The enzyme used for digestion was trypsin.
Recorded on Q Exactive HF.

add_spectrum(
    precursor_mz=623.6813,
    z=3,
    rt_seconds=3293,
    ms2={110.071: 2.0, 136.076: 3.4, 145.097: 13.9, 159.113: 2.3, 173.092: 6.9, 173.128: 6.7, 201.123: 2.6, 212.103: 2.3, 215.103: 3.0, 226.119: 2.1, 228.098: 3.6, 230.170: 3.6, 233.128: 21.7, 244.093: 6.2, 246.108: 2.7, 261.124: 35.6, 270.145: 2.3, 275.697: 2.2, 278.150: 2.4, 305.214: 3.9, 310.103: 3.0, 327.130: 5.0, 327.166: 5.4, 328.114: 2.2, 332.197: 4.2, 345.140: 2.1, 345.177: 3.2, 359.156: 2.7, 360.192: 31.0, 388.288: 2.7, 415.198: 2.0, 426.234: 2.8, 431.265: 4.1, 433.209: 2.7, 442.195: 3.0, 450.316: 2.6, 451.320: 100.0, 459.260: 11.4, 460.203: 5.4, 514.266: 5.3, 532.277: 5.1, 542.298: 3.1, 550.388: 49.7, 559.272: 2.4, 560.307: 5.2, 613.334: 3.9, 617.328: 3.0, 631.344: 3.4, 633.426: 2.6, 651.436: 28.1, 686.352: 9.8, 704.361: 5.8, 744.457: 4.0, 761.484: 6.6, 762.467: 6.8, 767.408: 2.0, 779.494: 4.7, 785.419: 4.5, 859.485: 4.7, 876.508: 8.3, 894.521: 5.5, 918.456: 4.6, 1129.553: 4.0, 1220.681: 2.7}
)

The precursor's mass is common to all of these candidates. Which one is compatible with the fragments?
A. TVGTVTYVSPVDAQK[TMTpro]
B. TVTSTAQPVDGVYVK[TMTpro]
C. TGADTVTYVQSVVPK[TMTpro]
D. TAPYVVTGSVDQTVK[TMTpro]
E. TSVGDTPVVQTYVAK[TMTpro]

The answer is D. Matching b and y ions: 2 for A, 4 for B, 2 for C, 11 for D and 3 for E.

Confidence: 99%
Ions assigned:
imm Y 136.08
a2 145.10
b2 173.09
internal-VT-CO 173.13
internal-VT 201.12
internal-VD 215.10
internal-TGS-H2O 228.10
internal-PY-CO 233.13
internal-DQ 244.09
internal-TGS 246.11
internal-PY 261.12
b3 270.15
y2²⁺ 275.70
whole tag 305.21
internal-DQT-H2O 327.13
internal-DQT 345.14
internal-VTGS 345.18
internal-GSVD 359.16
internal-PYV 360.19
b4-H2O 415.20
b4 433.21
y1 451.32
internal-PYVV 459.26
b5-H2O 514.27
b5 532.28
y2 550.39
internal-PYVVT 560.31
b6-H2O 613.33
internal-PYVVTG 617.33
b6 631.34
y3-H2O 633.43
y3 651.44
y4-H2O 761.48
y4-NH3 762.47
y4 779.49
y5-H2O 876.51
y5 894.52
y9-H2O 1220.68